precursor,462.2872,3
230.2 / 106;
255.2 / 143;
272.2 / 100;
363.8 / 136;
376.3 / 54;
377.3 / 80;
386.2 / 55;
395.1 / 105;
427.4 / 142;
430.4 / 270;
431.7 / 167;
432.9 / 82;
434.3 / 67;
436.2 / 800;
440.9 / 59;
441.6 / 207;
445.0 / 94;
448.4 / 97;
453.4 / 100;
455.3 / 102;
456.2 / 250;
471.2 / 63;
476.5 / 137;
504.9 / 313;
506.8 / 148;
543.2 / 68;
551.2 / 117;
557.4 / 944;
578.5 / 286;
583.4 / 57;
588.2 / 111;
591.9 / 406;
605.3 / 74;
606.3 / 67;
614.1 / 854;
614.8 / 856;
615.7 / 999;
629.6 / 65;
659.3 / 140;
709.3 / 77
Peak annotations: 272.2 y2 +PR; 629.6 y3 +K[TMT6plex]; 363.8 y4++ +P; 476.5 y7++ +PGA; 504.9 y8++ +G; 377.3 b1 +[TMT6plex]-F; 434.3 b2 +G; 588.2 b4 +PG; 659.3 b5 +A; 557.4 b7++ +PK[TMT6plex]; 255.2 y2-NH3; 456.2 precursor-H2O+++
Proposed peptide: [TMT6plex]-FGPGAPK[TMT6plex]PR (0.99)
Mods: a TMT 6/10/11-plex tag on the N-terminus and a TMT 6/10/11-plex tag on K7; Molecular formula: C59[13C]8H107N15[15N]2O14; Calculated monoisotopic mass: 1383.8392 Da; Error: +0.4 ppm; Matched intensity: 28%; Bonds covered: 6 of 8; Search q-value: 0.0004; Protein: Cholesterol 24-hydroxylase (Cyp46a1, Q9WVK8); Order not fixed by the main ion series: P3-G4, P8-R9

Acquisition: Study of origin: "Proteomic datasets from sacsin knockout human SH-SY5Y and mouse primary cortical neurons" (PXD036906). Sampled organism(s): Mus musculus. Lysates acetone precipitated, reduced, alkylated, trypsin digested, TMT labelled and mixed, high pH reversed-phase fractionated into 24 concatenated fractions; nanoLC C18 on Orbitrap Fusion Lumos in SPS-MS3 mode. Enzyme: trypsin. Precursors were fragmented using CID. Low-resolution MS/MS; allow 0.5 m/z on fragment masses.